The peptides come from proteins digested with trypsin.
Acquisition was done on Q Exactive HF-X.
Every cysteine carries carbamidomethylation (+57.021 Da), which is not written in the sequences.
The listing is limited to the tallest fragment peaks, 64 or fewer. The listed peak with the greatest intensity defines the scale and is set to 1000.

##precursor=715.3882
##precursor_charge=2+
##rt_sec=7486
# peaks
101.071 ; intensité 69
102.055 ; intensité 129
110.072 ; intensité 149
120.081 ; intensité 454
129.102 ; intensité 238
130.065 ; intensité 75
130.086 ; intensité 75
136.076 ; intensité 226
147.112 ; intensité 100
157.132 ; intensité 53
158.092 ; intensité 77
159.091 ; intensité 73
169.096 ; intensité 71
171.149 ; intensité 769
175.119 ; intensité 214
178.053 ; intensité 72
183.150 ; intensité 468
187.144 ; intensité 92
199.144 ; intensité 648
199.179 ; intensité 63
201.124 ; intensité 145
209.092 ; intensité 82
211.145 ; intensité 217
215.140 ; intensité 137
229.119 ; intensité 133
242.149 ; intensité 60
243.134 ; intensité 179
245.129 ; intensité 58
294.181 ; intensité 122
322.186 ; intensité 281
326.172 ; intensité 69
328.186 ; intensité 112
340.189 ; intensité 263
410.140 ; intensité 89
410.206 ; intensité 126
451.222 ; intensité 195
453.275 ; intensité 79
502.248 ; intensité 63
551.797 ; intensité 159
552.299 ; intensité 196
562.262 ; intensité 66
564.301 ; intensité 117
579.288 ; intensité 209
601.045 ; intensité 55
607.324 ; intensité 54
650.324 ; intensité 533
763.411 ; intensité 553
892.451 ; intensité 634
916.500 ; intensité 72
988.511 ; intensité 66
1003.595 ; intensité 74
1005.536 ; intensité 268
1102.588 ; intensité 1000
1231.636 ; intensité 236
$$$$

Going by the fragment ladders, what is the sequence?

Precursor neutral mass is 1428.762 Da (m/z 715.3882, charge state 2+).

Beginning at water plus a proton (19.018), read the y ions from the C-terminus:
y1 175.119: +156.101 = R
y2 322.186: +147.067 = F
y4 579.288: +257.102 = a mass that would fit A + W, or C(+57.02) + P, or E + Q
y5 650.324: +71.036 = A
y6 763.411: +113.087 = L/I
y7 892.451: +129.040 = E
y8 1005.536: +113.085 = L/I
y9 1102.588: +97.052 = P
y10 1231.636: +129.048 = E
Whole peptide (MH+) minus the last y ion: 198.13 = perhaps V + V

b ions read from the N-terminal end; the starting point is a proton (1.007):
b2 199.144: +198.137 = perhaps V + V
b3 328.186: +129.042 = E

Reading, N- to C-terminus: (198.137 Da)EPLELA(257.102 Da)FR (unresolved stretches are given as masses). Leu and Ile weigh the same, so both are written L.

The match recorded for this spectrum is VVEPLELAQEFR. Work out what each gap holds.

198.137: VV, 198.137 by calculation
257.102: QE, 257.101 by calculation
The peptide's calculated mass is 1428.761 Da.

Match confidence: near certain
Peak labels: y(1) (175.119) | y(2) (322.186) | y(4) (579.288) | y(5) (650.324) | y(6) (763.411) | y(7) (892.451) | y(8) (1005.536) | y(9) (1102.588) | y(9)++ (551.797) | y(10) (1231.636) | b(2) (199.144) | b(3) (328.186) | y(1)-NH3 (158.092) | y(4)-NH3 (562.262) | y(8)-NH3 (988.511) | a(2) (171.149) | internal-PL-CO (183.150) | internal-VE-CO (201.124) | internal-PL (211.145) | internal-LE-CO (215.140) | internal-VE (229.119) | internal-LE (243.134) | internal-VEP (326.172) | internal-EPL (340.189) | Imm-Q (101.071) | Imm-E (102.055) | Imm-F (120.081) | y(9)++ isotope (552.299)